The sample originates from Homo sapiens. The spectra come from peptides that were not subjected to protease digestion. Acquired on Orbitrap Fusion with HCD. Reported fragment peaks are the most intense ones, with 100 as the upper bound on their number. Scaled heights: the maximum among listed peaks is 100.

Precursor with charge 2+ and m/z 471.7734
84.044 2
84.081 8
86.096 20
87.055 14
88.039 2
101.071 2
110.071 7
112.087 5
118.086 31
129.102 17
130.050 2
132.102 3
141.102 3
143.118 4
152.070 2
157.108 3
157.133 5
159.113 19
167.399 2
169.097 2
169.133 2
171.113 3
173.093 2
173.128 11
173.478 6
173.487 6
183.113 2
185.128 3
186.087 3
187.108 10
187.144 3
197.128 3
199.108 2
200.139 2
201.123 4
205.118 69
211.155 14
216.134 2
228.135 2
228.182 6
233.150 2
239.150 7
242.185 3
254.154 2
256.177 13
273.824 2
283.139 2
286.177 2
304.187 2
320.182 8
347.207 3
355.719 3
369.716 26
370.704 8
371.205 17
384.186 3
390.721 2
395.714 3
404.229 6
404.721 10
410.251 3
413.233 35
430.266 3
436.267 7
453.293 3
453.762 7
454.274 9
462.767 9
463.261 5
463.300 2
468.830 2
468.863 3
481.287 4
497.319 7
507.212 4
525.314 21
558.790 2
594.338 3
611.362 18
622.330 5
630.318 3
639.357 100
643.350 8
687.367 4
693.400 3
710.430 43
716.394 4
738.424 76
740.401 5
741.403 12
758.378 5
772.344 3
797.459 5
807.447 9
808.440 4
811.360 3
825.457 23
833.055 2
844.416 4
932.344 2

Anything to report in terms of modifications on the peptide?
Modifications to report: none.

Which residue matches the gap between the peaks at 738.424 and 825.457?
The distance between the peaks is 87.033, which fits the residue mass of serine (S), 87.032.

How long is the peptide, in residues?
A total of 9 residues.

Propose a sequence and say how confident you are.
RVPTANVSV [99%]

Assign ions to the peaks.
| m/z | ion |
|---|---|
| 639.357 | b6 |
| 738.424 | b7 |
| 205.118 | y2 |
| 710.430 | a7 |
| 413.233 | b8²⁺ |
| 118.086 | y1 |
| 369.716 | b7²⁺ |
| 825.457 | b8 |
| 525.314 | b5 |
| 611.362 | a6 |
| 87.055 | immonium N |
| 256.177 | b2 |
| 404.721 | b8-NH3²⁺ |
| 187.108 | y2-H2O |
| 454.274 | b4 |
| 462.767 | parent-H2O²⁺ |
| 807.447 | b8-H2O |
| 320.182 | b6²⁺ |
| 497.319 | a5 |
| 436.267 | b4-H2O |
| 239.150 | b2-NH3 |
| 404.229 | b8-H2O²⁺ |
| 228.182 | a2 |
| 463.261 | parent-NH3²⁺ |
| 622.330 | b6-NH3 |
| 797.459 | a8 |
| 112.087 | immonium R-NH3 |
| 687.367 | y7 |
| 384.186 | internal PTAN |
| 171.113 | internal PT-CO |
| 197.128 | internal VP |
| 186.087 | internal AN |
| 173.093 | internal TA |
| 304.187 | y3 |
| 199.108 | internal PT |
| 254.154 | b5-H2O²⁺ |
| 286.177 | y3-H2O |
| 169.133 | internal VP-CO |

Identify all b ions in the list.
b2, b4, b5, b6, b7 and b8.

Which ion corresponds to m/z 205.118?
Identity of m/z 205.118: y2 - the last 2 residues (SV), charge 1+.